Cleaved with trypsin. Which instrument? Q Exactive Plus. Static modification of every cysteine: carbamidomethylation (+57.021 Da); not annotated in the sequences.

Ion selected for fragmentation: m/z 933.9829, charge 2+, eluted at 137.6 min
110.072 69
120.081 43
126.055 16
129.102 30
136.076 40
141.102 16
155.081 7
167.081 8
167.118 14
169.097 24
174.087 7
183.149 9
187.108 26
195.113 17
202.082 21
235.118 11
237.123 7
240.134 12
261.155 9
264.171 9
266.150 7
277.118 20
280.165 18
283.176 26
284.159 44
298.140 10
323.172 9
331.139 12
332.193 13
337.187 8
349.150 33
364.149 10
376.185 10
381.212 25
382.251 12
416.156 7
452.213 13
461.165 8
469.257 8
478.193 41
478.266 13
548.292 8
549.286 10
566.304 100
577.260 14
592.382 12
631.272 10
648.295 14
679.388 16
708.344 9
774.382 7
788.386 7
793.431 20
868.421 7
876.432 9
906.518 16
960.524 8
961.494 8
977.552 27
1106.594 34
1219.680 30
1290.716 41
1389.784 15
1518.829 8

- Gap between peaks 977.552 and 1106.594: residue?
  The gap is 129.042, which matches glutamate (E), residue mass 129.043.

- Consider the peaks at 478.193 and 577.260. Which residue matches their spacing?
  The separation is 99.067, consistent with valine (V) at residue mass 99.068.

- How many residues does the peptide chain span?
  The peptide is 17 residues long.

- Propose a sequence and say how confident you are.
  NSFEVALEALNLPHANK, high

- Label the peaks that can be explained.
  immonium H 110.072
immonium F 120.081
y1-H2O 129.102
a2 174.087
b2 202.082
int(PH) 235.118
y2 261.155
int(FE) 277.118
b3-H2O 331.139
y3 332.193
b3 349.150
int(SFE) 364.149
int(FEV) 376.185
b4-NH3 461.165
b4 478.193
y5 566.304
b5 577.260
b6-NH3 631.272
b6 648.295
y6 679.388
y7 793.431
y8 906.518
y9-NH3 960.524
y9 977.552
y10 1106.594
y11 1219.680
y12 1290.716
y13 1389.784
y14 1518.829

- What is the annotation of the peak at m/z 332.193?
  m/z 332.193: y3, the last 3 residues (ANK), charge 1+.